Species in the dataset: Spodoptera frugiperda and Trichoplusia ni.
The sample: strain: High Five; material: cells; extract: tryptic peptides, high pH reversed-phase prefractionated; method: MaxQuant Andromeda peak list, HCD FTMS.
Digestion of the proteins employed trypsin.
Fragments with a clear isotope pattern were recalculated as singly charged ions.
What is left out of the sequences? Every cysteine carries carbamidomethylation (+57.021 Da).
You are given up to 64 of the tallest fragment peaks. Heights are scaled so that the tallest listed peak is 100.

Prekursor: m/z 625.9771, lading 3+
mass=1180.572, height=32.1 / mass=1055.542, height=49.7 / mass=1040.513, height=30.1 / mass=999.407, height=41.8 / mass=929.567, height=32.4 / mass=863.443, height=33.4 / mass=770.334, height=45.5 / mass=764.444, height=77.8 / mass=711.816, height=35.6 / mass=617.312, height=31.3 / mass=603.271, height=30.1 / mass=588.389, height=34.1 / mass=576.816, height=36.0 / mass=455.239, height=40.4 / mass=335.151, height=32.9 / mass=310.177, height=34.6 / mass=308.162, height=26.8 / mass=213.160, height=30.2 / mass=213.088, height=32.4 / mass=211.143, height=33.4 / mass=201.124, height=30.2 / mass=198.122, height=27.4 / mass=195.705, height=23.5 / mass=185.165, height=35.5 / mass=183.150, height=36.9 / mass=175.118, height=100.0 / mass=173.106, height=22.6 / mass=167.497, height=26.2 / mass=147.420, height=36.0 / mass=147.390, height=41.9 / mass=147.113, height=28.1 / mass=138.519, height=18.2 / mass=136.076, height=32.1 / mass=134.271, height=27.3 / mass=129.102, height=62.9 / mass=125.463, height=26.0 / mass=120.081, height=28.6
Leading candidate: FGHIPLVIDNGSYQCR (high)
Monoisotopic mass: 1874.9098 Da
Matched intensity: 32%
Bonds covered: 6 of 15
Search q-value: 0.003
What each peak is: y1+ (175.118); y2+ (335.151); y6+ (770.334); y8+ (999.407); b4+ (455.239); b7+ (764.444); b12-NH3++ (617.312); immonium F (120.081); immonium Y (136.076)